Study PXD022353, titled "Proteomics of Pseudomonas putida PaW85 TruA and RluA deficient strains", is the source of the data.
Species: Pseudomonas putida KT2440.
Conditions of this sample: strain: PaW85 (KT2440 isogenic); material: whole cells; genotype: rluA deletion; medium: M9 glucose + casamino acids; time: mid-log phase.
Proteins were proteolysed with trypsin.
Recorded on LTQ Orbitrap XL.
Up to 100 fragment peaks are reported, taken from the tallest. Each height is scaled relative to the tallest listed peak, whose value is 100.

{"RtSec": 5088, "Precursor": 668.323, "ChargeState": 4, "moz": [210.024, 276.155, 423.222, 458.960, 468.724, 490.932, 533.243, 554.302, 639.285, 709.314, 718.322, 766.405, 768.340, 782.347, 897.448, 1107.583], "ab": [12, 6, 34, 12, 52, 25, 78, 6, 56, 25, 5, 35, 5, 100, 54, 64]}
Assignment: RRGHNEADEPN(+0.98)GTQPLMYQQISK, fairly high
Monoisotopic mass: 2669.2616 Da; Intensity explained: 83%; Backbone bonds with an ion: 7 of 22; Protein: 2-oxoglutarate dehydrogenase E1 component (sucA, Q88FA9); Position in protein: 463-485; Protein's organism: Pseudomonas putida; Residues the ladder does not order: R1-D8, P10-N11, G12-T13, P15-L16, Y18-K23
Annotation: 468.724 is b8++, 533.243 is b9++, 554.302 is y9++, 639.285 is b11++, 709.314 is b13-H2O++, 718.322 is b13++, 766.405 is y6+, 782.347 is b14++, 897.448 is y7+, 1107.583 is y9+